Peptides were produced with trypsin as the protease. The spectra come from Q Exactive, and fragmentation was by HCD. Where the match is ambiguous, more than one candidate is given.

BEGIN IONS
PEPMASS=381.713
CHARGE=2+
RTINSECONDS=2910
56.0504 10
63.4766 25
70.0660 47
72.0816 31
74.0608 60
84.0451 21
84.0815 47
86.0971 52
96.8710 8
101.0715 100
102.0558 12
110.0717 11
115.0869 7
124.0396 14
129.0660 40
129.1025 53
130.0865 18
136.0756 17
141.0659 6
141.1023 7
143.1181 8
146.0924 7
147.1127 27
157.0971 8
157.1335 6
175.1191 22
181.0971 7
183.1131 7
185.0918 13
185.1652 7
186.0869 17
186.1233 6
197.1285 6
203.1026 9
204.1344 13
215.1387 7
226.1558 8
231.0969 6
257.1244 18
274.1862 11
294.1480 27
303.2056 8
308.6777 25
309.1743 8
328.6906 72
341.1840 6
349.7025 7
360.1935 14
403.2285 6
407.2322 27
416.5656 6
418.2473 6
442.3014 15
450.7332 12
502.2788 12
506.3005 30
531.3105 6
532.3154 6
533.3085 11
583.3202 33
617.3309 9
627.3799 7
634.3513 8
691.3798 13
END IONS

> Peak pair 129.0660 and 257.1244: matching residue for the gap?
For a gap of 128.0584, the match is glutamine (Q), with residue mass 128.0586.

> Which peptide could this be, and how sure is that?
AGQVLM(ox)K
Match confidence: 0.99

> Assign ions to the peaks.
101.0715 = a(2) | 129.1025 = y(1)-H2O | 86.0971 = imm. L/I | 84.0815 = imm. K-NH3 | 129.0660 = b(2) | 72.0816 = imm. V | 506.3005 = y(4) | 407.2322 = y(3) | 294.1480 = y(2) | 147.1127 = y(1) | 84.0451 = imm. Q-NH3 | 130.0865 = y(1)-NH3 | 257.1244 = b(3) | 442.3014 = y(4)-CH4SO | 360.1935 = internal-VLM(ox) | 691.3798 = y(6) | 617.3309 = y(5)-NH3 | 627.3799 = y(6)-CH4SO

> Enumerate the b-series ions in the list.
b2 and b3.

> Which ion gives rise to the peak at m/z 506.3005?
The signal at m/z 506.3005 is annotated y(4): the last 4 residues (VLMK), charge 1+.